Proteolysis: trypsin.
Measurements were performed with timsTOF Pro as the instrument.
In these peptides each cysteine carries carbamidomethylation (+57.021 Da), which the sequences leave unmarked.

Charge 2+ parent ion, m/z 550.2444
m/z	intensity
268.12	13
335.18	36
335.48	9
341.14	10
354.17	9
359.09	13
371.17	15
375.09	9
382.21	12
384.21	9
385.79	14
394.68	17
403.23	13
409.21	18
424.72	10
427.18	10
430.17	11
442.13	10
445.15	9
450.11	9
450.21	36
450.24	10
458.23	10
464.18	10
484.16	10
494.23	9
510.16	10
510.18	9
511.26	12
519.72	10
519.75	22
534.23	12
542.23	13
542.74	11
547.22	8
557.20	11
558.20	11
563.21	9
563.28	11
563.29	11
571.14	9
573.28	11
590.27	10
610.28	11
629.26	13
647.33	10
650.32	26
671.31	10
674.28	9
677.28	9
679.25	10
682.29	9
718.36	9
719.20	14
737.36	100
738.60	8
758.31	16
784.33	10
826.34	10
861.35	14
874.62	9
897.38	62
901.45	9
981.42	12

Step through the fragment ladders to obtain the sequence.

For precursor m/z 550.2444 and charge 2+: neutral mass 1098.474 Da.

y series, reading in from the C-terminus, initial value water plus a proton (19.018):
y(n) 335.18: +316.16 = a gap, not read here
y(n) 450.21: +115.03 = D
y(n) 563.29: +113.08 = L/I
y(n) 650.32: +87.03 = S
y(n) 737.36: +87.04 = S
y(n) 897.38: +160.02 = C(+57.02)
Final y -> MH+: 202.10 = perhaps T + T

Combined: <gap 202.10>CSSLD<gap 316.16>. These steps give only the mass of each gap. L is written for L/I.

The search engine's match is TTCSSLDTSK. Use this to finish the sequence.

TT weighs 202.095, for the gap of 202.10.
TSK weighs 316.175, for the gap of 316.16.
Peptide mass: 1098.486 Da (calculated).

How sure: 99%
Identified fragments:
y3: 335.18
y4: 450.21
y5: 563.29
y6: 650.32
y7: 737.36
y8: 897.38